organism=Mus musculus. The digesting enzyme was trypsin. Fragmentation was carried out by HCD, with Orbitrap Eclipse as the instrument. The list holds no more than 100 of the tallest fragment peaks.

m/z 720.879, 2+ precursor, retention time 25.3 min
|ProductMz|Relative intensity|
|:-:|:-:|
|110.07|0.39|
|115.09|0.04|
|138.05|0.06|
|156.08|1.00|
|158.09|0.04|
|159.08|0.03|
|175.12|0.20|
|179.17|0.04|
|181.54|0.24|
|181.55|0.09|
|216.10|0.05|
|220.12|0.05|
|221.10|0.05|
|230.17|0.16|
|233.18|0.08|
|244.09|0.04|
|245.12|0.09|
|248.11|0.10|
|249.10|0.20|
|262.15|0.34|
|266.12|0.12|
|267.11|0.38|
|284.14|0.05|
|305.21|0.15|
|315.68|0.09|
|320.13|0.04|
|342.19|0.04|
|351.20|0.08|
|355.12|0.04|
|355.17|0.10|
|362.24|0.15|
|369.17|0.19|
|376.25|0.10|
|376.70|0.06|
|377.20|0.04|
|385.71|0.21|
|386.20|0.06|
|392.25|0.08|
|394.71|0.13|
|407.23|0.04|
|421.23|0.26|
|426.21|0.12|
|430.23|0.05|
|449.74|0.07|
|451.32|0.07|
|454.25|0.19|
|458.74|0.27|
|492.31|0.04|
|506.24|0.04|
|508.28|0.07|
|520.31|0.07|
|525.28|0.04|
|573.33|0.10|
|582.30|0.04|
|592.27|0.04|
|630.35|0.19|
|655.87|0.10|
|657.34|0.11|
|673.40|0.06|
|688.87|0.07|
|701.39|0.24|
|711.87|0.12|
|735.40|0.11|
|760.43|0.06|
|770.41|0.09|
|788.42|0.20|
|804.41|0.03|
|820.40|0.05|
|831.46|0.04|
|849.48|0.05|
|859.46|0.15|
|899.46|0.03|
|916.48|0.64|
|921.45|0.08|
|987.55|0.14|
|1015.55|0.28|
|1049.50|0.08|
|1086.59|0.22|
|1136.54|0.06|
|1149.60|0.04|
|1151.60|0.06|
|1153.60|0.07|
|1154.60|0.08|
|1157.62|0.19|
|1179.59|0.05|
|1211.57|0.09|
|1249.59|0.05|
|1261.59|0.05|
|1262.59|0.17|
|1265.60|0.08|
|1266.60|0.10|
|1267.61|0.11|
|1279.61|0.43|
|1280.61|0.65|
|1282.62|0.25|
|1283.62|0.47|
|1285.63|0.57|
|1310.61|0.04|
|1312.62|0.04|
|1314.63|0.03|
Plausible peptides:
#1 [TMTpro]-GPNGASAGVAAQH | very high
Mods: a TMTpro tag on the N-terminus
Elemental formula: C54[13C]7H98N18[15N]2O20
Matched intensity: 39%
Bond coverage: 11 of 12
Protein: Pyruvate dehydrogenase E1 component subunit beta, mitochondrial (Pdhb, Q9D051)
Protein positions: 146-158
Residues whose order the peaks leave open: P2-N3
Marked peaks: y1 156.08, y2 284.14, y3 355.17, y4 426.21, y5 525.28, y6 582.30, b1 362.24, b3 573.33, b4 630.35, b5 701.39, b6 788.42, b7 859.46, b8 916.48, b9 1015.55, b10 1086.59, b11 1157.62, y2-H2O 266.12, y2-NH3 267.11, b6-H2O 770.41, b8-NH3 899.46, a5 673.40, a6 760.43, a7 831.46, a9 987.55, precursor-H2O++ 711.87, GAS internal 216.10, H immonium 110.07, whole tag 305.21